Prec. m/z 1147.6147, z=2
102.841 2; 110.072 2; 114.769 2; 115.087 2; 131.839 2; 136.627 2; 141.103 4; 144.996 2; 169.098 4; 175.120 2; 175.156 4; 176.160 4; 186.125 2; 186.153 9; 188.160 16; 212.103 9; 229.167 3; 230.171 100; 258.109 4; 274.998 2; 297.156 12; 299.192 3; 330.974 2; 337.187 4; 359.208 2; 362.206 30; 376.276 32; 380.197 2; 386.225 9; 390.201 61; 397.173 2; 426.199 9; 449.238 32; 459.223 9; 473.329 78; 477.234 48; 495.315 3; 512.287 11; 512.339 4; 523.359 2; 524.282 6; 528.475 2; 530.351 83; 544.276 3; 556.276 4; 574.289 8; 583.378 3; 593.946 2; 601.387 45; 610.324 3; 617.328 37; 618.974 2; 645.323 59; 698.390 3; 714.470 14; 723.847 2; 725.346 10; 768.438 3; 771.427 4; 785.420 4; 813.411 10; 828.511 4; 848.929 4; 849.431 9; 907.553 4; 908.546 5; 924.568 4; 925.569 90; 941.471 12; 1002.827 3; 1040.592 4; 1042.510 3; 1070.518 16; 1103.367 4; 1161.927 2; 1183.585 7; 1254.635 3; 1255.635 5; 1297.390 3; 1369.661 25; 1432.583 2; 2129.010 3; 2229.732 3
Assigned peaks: internal PA-CO at 141.103 | internal PA at 169.098 | internal PN at 212.103 | tag ion at 230.171 | internal QE at 258.109 | internal PAQ at 297.156 | internal PAPA at 337.187 | a1 at 362.206 | y1 at 376.276 | b1 at 390.201 | internal PAQE at 426.199 | a2 at 449.238 | b2-H2O at 459.223 | y2 at 473.329 | b2 at 477.234 | y3-H2O at 512.339 | y3 at 530.351 | b3-H2O at 556.276 | b3 at 574.289 | y4-H2O at 583.378 | y4 at 601.387 | internal PAQELA at 610.324 | a4 at 617.328 | b4 at 645.323 | y5 at 714.470 | a6 at 785.420 | b6 at 813.411 | y6 at 828.511 | y7-NH3 at 908.546 | y7 at 925.569 | b7 at 941.471 | y8 at 1040.592 | b8 at 1070.518 | b10 at 1254.635 | b11 at 1369.661
Best hit: [+229.1629]-C[+57.0215]SPAPAQELADPNLAGPK[+229.1629]
Conf.: 0.99
Runners-up: none in contention
Mods: a TMT 6/10/11-plex tag on the N-terminus, carbamidomethylation on C1 and a TMT 6/10/11-plex tag on K18
Molecular formula: C94[13C]8H166N24[15N]2O31S
Theoretical neutral mass: 2293.2142 Da
Backbone bonds with an ion: 15 of 17
Order taken from the database: P5-A6, L9-A10

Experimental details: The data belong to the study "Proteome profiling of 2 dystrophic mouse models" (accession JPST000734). Taxon: Mus musculus. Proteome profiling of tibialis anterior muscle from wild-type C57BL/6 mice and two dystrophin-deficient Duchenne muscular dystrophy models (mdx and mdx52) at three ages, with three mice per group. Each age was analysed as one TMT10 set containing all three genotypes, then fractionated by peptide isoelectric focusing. Recorded for this sample: strain: C57BL/6 background; material: tibialis anterior muscle; health: mixed: healthy and Duchenne muscular dystrophy models; multiplexed genotypes: wild type, mdx, mdx52 (3 mice each); fraction: IEF fraction 37. Proteolysis: trypsin. Fragmentation by HCD; spectra measured on Q Exactive.